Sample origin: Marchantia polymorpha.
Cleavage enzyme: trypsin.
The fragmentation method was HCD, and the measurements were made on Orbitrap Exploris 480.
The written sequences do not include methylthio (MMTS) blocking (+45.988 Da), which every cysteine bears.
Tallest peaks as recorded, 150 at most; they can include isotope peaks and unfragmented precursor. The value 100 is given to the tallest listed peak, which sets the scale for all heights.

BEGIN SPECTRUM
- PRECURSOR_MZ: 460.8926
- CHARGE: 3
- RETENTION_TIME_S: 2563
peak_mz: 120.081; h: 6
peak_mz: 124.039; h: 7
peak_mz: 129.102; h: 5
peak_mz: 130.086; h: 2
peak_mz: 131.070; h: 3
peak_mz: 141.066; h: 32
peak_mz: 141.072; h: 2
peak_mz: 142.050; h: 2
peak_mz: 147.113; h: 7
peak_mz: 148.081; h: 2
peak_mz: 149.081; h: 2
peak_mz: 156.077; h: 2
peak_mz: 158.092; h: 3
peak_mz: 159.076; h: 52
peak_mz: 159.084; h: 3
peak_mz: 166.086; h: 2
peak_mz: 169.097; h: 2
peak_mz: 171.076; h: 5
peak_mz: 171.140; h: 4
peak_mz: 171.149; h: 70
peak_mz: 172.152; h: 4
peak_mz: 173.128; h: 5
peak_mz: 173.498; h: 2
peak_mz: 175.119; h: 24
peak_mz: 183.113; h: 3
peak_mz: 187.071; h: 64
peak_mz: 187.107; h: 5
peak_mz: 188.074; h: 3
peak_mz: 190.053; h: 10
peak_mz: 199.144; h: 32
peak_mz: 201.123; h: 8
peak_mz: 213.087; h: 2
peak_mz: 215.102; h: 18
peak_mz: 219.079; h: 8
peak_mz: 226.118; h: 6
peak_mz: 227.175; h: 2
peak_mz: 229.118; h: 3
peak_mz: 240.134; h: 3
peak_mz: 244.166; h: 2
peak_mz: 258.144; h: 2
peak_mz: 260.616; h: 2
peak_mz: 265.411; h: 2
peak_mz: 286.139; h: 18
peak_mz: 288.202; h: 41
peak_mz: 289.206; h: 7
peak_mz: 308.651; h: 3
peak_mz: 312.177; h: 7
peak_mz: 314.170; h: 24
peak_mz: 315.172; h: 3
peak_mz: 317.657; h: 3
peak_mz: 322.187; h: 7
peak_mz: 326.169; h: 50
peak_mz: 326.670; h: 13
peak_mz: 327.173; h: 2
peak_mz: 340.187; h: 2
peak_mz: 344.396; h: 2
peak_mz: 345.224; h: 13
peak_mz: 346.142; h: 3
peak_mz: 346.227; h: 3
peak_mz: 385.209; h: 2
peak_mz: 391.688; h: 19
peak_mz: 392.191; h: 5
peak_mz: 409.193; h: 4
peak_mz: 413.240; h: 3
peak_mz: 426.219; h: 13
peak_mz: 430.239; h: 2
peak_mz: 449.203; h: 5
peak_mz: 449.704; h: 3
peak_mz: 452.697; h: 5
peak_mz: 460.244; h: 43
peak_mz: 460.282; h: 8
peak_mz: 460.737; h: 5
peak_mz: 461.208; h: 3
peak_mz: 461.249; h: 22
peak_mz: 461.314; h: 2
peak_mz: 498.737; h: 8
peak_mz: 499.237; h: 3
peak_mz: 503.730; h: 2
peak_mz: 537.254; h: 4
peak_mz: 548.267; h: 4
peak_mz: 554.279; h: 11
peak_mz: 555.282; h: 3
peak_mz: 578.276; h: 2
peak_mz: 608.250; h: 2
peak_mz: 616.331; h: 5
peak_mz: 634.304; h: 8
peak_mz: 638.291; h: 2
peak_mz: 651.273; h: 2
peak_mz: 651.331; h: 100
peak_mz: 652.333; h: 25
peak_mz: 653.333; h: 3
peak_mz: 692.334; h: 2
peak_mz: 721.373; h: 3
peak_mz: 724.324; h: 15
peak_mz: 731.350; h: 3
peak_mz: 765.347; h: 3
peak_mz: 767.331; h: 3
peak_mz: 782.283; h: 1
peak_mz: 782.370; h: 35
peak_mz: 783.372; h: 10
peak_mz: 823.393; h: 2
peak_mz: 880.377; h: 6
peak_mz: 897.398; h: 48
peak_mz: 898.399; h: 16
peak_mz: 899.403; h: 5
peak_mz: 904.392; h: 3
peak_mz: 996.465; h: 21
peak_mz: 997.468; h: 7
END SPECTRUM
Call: GEVVVDMPQNHR, high
Modified residues: none
Formula: C57H93N19O19S
Theoretical neutral mass: 1379.6616 Da
Mass error: -4.1 ppm
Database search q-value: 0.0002
Protein match: Mechanosensitive ion channel MscS domain-containing protein (AXG93_1774s1370, A0A176W1U8)
Protein positions: 336-347
Observed mass: 1379.656 Da
Specificity: one end was not made by the enzyme
Order not fixed by the main ion series: G1-E2
Annotated peaks: 148.081: y2-NH3²⁺; 158.092: y1-NH3; 159.076: a2; 171.149: internal VV-CO; 172.152: internal VV-CO+i; 175.119: y1; 187.071: b2; 187.107: internal VD-CO; 188.074: b2+i; 199.144: internal VV; 201.123: internal EV-CO; 215.102: internal VD; 226.118: internal PQ; 229.118: internal EV; 258.144: a3; 286.139: b3; 312.177: y2; 314.170: internal VVD; 315.172: internal VVD+i; 317.657: y5-NH3²⁺; 326.169: y5²⁺; 326.670: y5²⁺+i; 327.173: y5²⁺+2i; 346.142: internal VDM; 385.209: b4; 391.688: y6²⁺; 392.191: y6²⁺+i; 409.193: y3-NH3; 413.240: internal VVVD; 426.219: y3; 449.203: y7²⁺; 449.704: y7²⁺+i; 498.737: y8²⁺; 499.237: y8²⁺+i; 537.254: y4-NH3; 548.267: y9²⁺; 554.279: y4; 555.282: y4+i; 634.304: y5-NH3; 651.331: y5; 652.333: y5+i; 653.333: y5+2i; 765.347: y6-NH3; 782.370: y6; 783.372: y6+i; 880.377: y7-NH3; 897.398: y7; 898.399: y7+i; 899.403: y7+2i; 996.465: y8; 997.468: y8+i